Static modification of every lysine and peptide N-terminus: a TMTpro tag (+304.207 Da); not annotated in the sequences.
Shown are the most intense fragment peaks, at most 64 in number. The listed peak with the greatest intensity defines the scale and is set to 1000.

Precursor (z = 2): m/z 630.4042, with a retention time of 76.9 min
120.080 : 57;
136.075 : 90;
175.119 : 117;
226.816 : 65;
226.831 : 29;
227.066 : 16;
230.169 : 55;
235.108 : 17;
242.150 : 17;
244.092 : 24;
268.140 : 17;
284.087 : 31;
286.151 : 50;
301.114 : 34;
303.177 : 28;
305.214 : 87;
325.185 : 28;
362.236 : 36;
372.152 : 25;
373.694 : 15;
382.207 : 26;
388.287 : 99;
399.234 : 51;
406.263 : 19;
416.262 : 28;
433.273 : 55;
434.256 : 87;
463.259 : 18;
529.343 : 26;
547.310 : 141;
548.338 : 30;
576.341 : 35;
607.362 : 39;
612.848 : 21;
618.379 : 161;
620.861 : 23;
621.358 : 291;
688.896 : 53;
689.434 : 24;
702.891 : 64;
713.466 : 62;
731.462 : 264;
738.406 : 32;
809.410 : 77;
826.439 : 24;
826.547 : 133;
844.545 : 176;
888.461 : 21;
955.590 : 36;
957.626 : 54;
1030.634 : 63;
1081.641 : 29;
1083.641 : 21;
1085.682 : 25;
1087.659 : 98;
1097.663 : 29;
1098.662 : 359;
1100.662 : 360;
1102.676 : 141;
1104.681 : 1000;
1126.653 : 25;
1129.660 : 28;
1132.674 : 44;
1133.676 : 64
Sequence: EIALILQR
Posterior probability: 50%
Not ruled out: EIAIILQR, 50%
Leucine and isoleucine cannot be told apart here.
Neutral mass: 1258.794 Da
Fragment ions, assuming the first:
175.119 → y1
303.177 → y2
416.262 → y3
529.343 → y4
713.466 → y6
826.547 → y7
434.256 → b1
618.379 → b3
731.462 → b4
844.545 → b5
957.626 → b6
1085.682 → b7
286.151 → y2-NH3
399.234 → y3-NH3
406.263 → a1
305.214 → cleaved tag

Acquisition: Peptides were produced with trypsin as the protease. Instrument = Orbitrap Fusion Lumos.